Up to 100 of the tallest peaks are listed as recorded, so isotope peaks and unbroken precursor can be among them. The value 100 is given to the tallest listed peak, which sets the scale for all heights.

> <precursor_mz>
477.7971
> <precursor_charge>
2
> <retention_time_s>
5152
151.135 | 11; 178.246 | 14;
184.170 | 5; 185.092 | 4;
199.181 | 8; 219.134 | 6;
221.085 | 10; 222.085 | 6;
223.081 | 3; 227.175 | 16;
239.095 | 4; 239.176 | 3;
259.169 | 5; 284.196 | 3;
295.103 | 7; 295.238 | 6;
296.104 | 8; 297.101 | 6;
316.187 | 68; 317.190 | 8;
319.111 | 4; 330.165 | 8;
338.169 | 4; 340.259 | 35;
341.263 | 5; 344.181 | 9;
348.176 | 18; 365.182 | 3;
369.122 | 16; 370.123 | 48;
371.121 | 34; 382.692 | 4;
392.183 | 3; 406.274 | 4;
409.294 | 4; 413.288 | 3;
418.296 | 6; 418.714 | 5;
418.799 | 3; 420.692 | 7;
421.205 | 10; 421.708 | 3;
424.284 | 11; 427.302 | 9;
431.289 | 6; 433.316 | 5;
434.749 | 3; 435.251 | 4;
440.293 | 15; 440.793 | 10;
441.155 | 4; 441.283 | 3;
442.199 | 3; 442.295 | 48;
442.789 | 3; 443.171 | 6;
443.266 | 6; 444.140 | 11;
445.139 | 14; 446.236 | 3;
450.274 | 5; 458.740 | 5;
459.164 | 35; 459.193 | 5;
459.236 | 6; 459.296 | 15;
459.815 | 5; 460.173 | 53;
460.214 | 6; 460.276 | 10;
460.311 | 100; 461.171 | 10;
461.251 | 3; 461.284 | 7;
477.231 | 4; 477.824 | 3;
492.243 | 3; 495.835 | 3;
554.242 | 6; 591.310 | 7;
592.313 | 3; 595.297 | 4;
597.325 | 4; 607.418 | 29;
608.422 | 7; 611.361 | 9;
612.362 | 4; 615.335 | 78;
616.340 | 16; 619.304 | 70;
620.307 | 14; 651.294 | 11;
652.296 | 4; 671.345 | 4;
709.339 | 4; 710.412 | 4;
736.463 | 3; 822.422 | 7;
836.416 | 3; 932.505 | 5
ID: LLLPGLETV
How sure: confident, 99%
Modified residues: none
Calculated mass: 953.5797 Da
Mass error: -0.1 ppm
Matched intensity: 20%
Protein: Telomere-associated protein RIF1 (RIF1, Q5UIP0)
Residues: 964-972
Measured neutral mass: 953.580 Da
Assigned peaks:
  219.134 y(2)
  348.176 y(3)
  615.335 y(6)
  227.175 b(2)
  340.259 b(3)
  607.418 b(6)
  736.463 b(7)
  330.165 y(3)-H2O
  597.325 y(6)-H2O
  710.412 y(7)-H2O
  199.181 a(2)
  341.263 b(3)+i
  608.422 b(6)+i
  616.340 y(6)+i
Looks chimeric with: GILPMVPEV, 2+, precursor 477.77. Ions: b(3) 284.196, y(3) 344.181, b(6) 611.361, y(6) 671.345

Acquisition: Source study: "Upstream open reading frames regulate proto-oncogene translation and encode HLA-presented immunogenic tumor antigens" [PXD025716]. Source species: Homo sapiens. Undigested sample; no protease applied. Fragmentation type: CID.